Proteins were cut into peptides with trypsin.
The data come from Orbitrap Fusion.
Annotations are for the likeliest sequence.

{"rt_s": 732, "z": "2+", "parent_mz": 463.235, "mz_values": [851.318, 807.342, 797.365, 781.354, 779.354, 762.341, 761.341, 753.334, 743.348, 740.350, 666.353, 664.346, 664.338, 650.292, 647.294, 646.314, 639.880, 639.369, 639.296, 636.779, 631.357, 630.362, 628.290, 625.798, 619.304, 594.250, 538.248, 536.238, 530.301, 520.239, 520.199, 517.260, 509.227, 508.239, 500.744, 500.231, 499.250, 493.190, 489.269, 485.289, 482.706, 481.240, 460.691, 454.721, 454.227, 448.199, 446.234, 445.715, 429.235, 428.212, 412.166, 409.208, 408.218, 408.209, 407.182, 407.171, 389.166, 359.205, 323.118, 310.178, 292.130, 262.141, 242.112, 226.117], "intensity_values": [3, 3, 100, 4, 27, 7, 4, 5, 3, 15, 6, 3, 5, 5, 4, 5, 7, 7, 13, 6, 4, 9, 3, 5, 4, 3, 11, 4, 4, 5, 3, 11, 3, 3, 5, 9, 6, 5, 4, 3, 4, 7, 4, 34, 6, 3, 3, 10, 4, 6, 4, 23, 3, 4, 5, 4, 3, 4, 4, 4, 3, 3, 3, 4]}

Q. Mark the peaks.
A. y2 262.141, y3 409.208, y4 538.248, y5 639.296, y6 740.350, y7 797.365, b5 517.260, b6 664.338, b7 779.354, y4-H2O 520.239, b5-H2O 499.250, b5-NH3 500.231, b6-H2O 646.314, b6-NH3 647.294, b7-H2O 761.341, a5 489.269, precursor-H2O++ 454.227, precursor-NH3++ 454.721, internal-GTTE 389.166, internal-TEFD 493.190

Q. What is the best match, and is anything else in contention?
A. KGTTEFDK - 99%

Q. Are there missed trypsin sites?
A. n = 1; after K1.

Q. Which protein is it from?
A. DUF4374 domain-containing protein (SAMN02927916_4175, A0ABY0M261, Flavobacterium anhuiense), residues 282 to 289; number of other genes with the same peptide: 2.

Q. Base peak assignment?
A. The m/z 797.365 peak is y7, meaning the last 7 residues (GTTEFDK), charge 1+.